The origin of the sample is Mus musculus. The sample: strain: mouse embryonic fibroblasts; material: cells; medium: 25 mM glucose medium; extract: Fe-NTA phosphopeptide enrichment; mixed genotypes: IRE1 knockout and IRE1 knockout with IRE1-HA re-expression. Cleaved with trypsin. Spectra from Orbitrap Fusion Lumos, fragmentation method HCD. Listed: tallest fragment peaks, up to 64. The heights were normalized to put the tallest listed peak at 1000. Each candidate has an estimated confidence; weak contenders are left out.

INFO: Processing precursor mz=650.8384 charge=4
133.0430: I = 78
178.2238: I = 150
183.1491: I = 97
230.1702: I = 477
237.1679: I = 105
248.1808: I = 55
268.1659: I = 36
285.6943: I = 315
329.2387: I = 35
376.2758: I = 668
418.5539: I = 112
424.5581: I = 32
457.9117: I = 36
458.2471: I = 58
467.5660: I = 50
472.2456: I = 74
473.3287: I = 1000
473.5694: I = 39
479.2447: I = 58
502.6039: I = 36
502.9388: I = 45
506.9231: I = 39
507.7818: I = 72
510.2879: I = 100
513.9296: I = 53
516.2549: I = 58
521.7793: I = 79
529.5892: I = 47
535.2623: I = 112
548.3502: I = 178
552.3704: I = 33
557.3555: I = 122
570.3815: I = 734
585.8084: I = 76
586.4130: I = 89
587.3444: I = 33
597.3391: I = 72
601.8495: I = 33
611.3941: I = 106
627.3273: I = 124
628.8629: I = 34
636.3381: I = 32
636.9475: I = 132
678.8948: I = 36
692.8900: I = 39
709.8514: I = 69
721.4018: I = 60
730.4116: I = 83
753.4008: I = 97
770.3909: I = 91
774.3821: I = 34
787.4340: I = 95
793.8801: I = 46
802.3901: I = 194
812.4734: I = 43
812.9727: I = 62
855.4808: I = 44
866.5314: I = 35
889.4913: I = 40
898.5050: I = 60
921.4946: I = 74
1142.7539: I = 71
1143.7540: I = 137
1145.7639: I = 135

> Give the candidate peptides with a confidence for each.
(tmt)-RRS(ph)PHVQTM(ox)QGPLGC(cam)PPK(tmt) - 0.99

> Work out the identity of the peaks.
y1 376.2758; y2 473.3287; y2++ 237.1679; y3 570.3815; y3++ 285.6943; y4 730.4116; y5 787.4340; b5++ 472.2456; b6++ 521.7793; b7++ 585.8084; b8++ 636.3381; b8+++ 424.5581; b9++ 709.8514; b9+++ 473.5694; b10+++ 516.2549; b11++ 802.3901; b11+++ 535.2623; y3-H2O 552.3704; b3-H3PO4 611.3941; b8-H3PO4++ 587.3444; b8-H2O++ 627.3273; b11-H3PO4++ 753.4008; b11-NH3++ 793.8801; int(GPL) 268.1659; immonium C(cam) 133.0430; intact tag 230.1702

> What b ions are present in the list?
b5, b6, b7, b8, b9, b10 and b11.

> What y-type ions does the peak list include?
y1, y2, y3, y4 and y5.